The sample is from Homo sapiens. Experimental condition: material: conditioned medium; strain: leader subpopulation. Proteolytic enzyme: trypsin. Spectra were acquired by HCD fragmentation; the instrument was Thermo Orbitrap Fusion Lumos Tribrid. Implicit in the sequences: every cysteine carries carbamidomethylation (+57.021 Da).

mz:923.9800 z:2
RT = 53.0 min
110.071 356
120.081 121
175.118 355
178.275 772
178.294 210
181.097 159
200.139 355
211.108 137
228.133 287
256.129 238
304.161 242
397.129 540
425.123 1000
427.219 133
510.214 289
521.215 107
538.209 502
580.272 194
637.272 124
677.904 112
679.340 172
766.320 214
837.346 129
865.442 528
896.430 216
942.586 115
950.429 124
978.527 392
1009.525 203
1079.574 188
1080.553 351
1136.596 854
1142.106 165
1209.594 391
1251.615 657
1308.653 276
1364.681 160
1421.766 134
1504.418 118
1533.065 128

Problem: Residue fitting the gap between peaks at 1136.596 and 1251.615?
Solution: The peaks are 115.019 apart, matching aspartate (D) with residue mass 115.027.

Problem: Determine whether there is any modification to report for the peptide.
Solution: None to report.

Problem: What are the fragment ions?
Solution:
| m/z | ion |
|---|---|
| 120.081 | immonium F |
| 175.118 | y1 |
| 200.139 | a2 |
| 211.108 | b2-NH3 |
| 228.133 | b2 |
| 256.129 | internal GPT |
| 304.161 | y2 |
| 427.219 | internal PTLD |
| 580.272 | y4 |
| 679.340 | y5 |
| 865.442 | y7 |
| 978.527 | y8 |
| 1079.574 | y9 |
| 1136.596 | y10 |
| 1251.615 | y11 |

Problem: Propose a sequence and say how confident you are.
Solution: NIGPTLDGTISVVFEER
Posterior probability: 99%
Alternative assignments: none close

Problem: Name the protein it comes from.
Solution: Plasma alpha-L-fucosidase (FUCA2, Q9BTY2), residues 336 to 352.